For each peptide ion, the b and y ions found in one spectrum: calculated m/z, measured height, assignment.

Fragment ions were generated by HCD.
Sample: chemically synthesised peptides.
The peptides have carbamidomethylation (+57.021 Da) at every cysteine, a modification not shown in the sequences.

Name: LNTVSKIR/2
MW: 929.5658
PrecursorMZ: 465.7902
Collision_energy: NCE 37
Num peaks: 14
175.119 27 y1
228.134 35 b2
252.169 2 y4^2
288.203 10 y2
301.703 3 y5^2
329.182 10 b3
352.227 8 y6^2
409.248 7 y7^2
416.298 11 y3
503.330 100 y4
602.398 51 y5
643.377 2 b6
703.446 69 y6
817.489 33 y7

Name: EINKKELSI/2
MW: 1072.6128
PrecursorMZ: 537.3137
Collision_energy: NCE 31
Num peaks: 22
132.102 38 y1
219.134 100 y2
243.134 22 b2
243.140 22 b4^2
307.187 1 b5^2
332.218 6 y3
357.177 5 b3
359.229 2 y6^2
371.708 2 b6^2
416.250 45 y7^2
428.250 7 b7^2
461.261 3 y4
471.766 54 b8^2
472.792 30 y8^2
485.272 5 b4
589.356 36 y5
613.367 37 b5
717.451 26 y6
742.409 21 b6
831.493 70 y7
855.493 26 b7
942.525 15 b8

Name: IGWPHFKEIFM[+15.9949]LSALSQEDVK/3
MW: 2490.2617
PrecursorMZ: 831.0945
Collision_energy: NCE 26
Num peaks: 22
147.113 51 y1
246.181 11 y2
357.192 37 b3
618.309 14 y5
628.335 17 b10^2
701.852 50 b11^2
705.341 72 y6
738.372 10 b6
758.394 70 b12^2
801.911 57 b13^2
818.425 63 y7
837.429 50 b14^2
889.463 82 y8
893.971 49 b15^2
937.487 57 b16^2
950.990 17 y16^2
976.495 100 y9
1066.038 68 b18^2
1068.046 68 y18^2
1089.579 45 y10
1123.551 36 b19^2
1189.596 17 y20^2

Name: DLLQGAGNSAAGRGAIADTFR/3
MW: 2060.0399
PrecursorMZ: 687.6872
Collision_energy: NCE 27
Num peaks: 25
175.119 1 y1
229.118 33 b2
342.202 14 b3
423.235 5 y3
470.261 3 b4
527.282 2 b5
532.286 3 y10^2
538.262 1 y4
567.804 3 y11^2
598.320 2 b6
603.323 3 y12^2
606.310 3 b13^2
609.299 2 y5
646.839 4 y13^2
655.341 1 b7
670.339 1 b15^2
703.860 4 y14^2
722.383 1 y6
732.371 25 y15^2
767.890 15 y16^2
769.384 1 b8
796.400 100 y17^2
850.442 1 y8
860.430 51 y18^2
916.972 10 y19^2

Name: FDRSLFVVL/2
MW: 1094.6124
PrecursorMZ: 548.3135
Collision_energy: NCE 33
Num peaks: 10
132.102 14 y1
231.170 21 y2
310.164 1 b5^2
383.698 2 b6^2
433.232 1 b7^2
506.236 1 b4
619.320 9 b5
766.388 59 b6
865.457 100 b7
964.525 18 b8

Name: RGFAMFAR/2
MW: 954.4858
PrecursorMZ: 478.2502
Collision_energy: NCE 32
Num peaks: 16
175.119 100 y1
214.130 2 b2
246.156 7 y2
282.142 2 b5^2
355.676 2 b6^2
361.198 3 b3
391.194 1 b7^2
393.224 7 y3
432.235 18 b4
524.265 10 y4
563.276 58 b5
595.302 18 y5
710.344 45 b6
742.370 19 y6
781.381 36 b7
799.392 66 y7

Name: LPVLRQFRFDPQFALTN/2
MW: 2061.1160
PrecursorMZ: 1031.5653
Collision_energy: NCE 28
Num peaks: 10
234.108 3 y2
636.864 63 b10^2
749.420 3 b12^2
790.409 91 y7
822.954 4 b13^2
858.473 5 b14^2
915.015 6 b15^2
965.539 15 b16^2
975.023 10 y16^2
1272.721 100 b10

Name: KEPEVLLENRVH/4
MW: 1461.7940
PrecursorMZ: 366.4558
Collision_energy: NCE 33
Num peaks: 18
156.077 100 y1
178.102 1 b3^2
242.624 1 b4^2
255.145 6 y2
258.145 19 b2
263.148 7 y4^2
327.670 13 y5^2
355.198 15 b3
384.212 45 y6^2
411.246 4 y3
440.754 13 y7^2
484.240 39 b4
525.289 35 y4
583.309 12 b5
654.332 53 y5
696.393 1 b6
767.416 18 y6
880.500 2 y7

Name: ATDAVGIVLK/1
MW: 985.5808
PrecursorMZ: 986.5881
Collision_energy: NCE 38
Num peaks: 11
147.113 26 y1
173.092 13 b2
260.197 39 y2
288.119 100 b3
359.156 60 b4
359.265 23 y3
458.225 14 b5
472.349 10 y4
515.246 48 b6
529.371 15 y5
628.330 12 b7

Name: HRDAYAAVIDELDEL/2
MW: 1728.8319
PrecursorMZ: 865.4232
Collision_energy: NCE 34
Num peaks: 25
132.102 6 y1
261.145 4 y2
294.167 8 b2
376.171 4 y3
393.188 90 b7^2
409.194 8 b3
442.722 72 b8^2
480.231 6 b4
489.255 3 y4
499.264 13 b9^2
556.778 66 b10^2
621.299 26 b11^2
643.295 15 b5
677.841 2 b12^2
714.332 24 b6
735.355 13 b13^2
785.369 85 b7
799.876 3 b14^2
884.437 100 b8
997.521 32 b9
1087.552 2 y10
1112.548 51 b10
1241.591 36 b11
1354.675 6 b12
1469.702 13 b13

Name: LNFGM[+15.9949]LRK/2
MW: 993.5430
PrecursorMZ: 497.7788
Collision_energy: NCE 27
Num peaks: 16
147.113 18 y1
228.134 96 b2
282.170 1 y4^2
303.214 4 y2
310.681 2 y5^2
375.203 11 b3
384.215 59 y6^2
416.298 6 y3
424.726 3 b7^2
432.224 3 b4
441.237 91 y7^2
563.333 7 y4
579.260 1 b5
620.355 60 y5
767.423 100 y6
881.466 25 y7

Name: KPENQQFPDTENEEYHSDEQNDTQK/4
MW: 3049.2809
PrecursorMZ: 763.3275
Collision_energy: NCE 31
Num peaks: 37
147.113 10 y1
226.155 12 b2
275.171 5 y2
299.153 31 b5^2
355.198 7 b3
363.182 16 b6^2
376.219 23 y3
436.717 9 b7^2
469.241 6 b4
491.246 6 y4
593.280 2 b10^2
597.299 26 b5
601.258 6 y10^2
605.289 10 y5
682.789 6 y11^2
725.358 100 b6
726.961 21 y18^3
733.348 8 y6
747.311 4 y12^2
775.984 5 y19^3
811.832 3 y13^2
862.390 13 y7
868.853 21 y14^2
872.426 52 b7
933.375 9 y15^2
942.385 2 y23^3
977.417 9 y8
983.898 27 y16^2
1041.412 20 y17^2
1064.449 30 y9
1084.506 3 b9
1089.938 78 y18^2
1163.473 4 y19^2
1201.508 21 y10
1348.553 2 y22^2
1364.571 13 y11
1493.614 5 y12

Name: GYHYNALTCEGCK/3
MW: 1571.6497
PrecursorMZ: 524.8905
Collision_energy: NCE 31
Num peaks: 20
147.113 8 y1
221.092 1 b2
307.143 9 y2
327.123 10 y5^2
353.651 9 b6^2
358.151 14 b3
364.165 31 y3
377.647 14 y6^2
410.193 1 b7^2
434.189 2 y7^2
460.717 9 b8^2
493.208 33 y4
521.214 6 b4
635.257 13 b5
653.238 56 y5
706.294 78 b6
754.286 100 y6
819.378 14 b7
867.370 6 y7
920.426 4 b8